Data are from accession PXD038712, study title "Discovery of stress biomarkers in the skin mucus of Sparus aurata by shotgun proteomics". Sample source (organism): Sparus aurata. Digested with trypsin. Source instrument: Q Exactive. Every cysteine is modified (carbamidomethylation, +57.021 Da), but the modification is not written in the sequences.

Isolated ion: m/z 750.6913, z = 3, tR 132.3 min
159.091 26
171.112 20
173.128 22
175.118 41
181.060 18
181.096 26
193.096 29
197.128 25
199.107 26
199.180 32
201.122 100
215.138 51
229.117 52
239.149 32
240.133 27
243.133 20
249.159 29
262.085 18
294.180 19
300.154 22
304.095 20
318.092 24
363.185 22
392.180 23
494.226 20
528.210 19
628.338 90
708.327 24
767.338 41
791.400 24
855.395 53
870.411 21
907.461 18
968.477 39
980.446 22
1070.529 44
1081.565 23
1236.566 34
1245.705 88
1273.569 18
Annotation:
m/z 363.185: y3 +TDK
m/z 494.226: y4 +M
m/z 767.338: y6 +CL
m/z 980.446: y8 +NV
m/z 1236.566: y11 +GAQ
m/z 243.133: b2 +EI
m/z 300.154: b3 +G
m/z 528.210: b5-H2O
m/z 215.138: a2
Shortlist:
* EIGMDLQNLGAQNVCLMTDK	fairly confident, 90%
Modified residues: only the fixed ones
Molecular formula: C92H156N26O33S3
Bonds covered: 7 of 19
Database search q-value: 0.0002
Source protein: Hydroxyacid-oxoacid transhydrogenase, mitochondrial (ADHFE1, A0A671TVC4)
Protein positions: 95-114